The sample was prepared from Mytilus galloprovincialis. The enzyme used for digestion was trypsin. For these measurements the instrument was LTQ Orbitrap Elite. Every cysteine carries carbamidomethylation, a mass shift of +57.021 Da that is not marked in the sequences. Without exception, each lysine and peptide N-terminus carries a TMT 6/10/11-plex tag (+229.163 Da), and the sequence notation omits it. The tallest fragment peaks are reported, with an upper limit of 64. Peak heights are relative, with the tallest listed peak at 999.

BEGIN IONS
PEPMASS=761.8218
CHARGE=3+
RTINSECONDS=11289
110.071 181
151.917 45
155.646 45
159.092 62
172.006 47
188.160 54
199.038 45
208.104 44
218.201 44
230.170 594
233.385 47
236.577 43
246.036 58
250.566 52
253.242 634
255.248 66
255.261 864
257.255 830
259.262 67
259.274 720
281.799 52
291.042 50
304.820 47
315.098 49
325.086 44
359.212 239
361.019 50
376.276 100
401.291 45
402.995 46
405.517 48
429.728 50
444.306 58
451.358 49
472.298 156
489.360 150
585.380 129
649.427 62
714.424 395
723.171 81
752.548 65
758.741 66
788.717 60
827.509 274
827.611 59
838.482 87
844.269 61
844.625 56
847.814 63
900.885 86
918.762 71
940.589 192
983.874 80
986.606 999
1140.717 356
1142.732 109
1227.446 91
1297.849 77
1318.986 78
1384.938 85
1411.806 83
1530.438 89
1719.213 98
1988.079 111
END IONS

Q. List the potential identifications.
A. ELLELLKPGETILK [confident]

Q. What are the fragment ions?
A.
376.276: y1
489.360: y2
986.606: y7
359.212: b1
472.298: b2
585.380: b3
714.424: b4
827.509: b5
940.589: b6
1297.849: b7
649.427: b7 2+
444.306: a2
230.170: tag ion

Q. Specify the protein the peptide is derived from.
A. CD2 antigen cytoplasmic tail-binding protein 2 (MGAL_10B016809, A0A8B6HNC4), residues 140 to 153.

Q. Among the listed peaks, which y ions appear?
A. y1, y2 and y7.

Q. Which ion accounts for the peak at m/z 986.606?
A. Peak at m/z 986.606, assigned y7: the last 7 residues (PGETILK), charge 1+.